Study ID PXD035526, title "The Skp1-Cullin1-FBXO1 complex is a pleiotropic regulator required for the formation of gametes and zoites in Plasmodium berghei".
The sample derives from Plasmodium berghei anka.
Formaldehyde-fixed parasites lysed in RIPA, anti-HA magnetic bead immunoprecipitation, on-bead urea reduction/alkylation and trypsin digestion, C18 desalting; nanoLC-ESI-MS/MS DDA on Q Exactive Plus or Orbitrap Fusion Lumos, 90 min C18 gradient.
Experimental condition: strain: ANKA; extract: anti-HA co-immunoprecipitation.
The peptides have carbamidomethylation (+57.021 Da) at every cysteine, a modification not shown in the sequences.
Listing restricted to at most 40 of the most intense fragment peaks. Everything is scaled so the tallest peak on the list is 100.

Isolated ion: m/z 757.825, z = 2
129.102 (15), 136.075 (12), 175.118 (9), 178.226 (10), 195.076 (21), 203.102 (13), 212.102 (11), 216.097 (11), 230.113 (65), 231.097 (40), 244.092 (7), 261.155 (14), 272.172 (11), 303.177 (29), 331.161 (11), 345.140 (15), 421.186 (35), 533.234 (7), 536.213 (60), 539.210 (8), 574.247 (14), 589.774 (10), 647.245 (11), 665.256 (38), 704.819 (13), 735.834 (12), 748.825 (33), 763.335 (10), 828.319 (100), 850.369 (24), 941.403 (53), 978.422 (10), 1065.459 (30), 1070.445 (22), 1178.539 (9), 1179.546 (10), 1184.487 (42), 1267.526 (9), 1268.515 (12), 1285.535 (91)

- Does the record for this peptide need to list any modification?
  Yes. The peptide carries the following: deamidation on N9.

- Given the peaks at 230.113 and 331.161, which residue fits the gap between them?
  A residue mass of 101.048, that of threonine (T), matches the observed gap of 101.048.

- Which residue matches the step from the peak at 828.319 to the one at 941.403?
  Taking the difference yields 113.084, in agreement with leucine or isoleucine (L/I), residue mass 113.084.

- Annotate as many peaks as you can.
  y2+: 261.155
y3+: 421.186
y4+: 536.213
y5+: 665.256
y6+: 828.319
y7+: 941.403
y8+: 1070.445
y9+: 1184.487
y10+: 1285.535
b2+: 230.113
b3+: 331.161
b5+: 574.247
y1-H2O+: 129.102
y5-H2O+: 647.245
y10-H2O+: 1267.526
y10-NH3+: 1268.515
b2-H2O+: 212.102
prec-H2O++: 748.825
int(TN): 216.097
int(NE): 244.092
int(TNE): 345.140
immonium Y: 136.075

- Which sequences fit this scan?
  TQTNEIYEN[Deamidated]CNK
ID confidence: 99%

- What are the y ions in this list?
  y2, y3, y4, y5, y6, y7, y8, y9 and y10.

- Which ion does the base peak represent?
  Assignment for m/z 828.319: y6+, i.e. the last 6 residues (YENCNK), charge 1+.

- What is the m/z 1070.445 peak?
  At m/z 1070.445 the ion is y8+, which denotes the last 8 residues (EIYENCNK), charge 1+.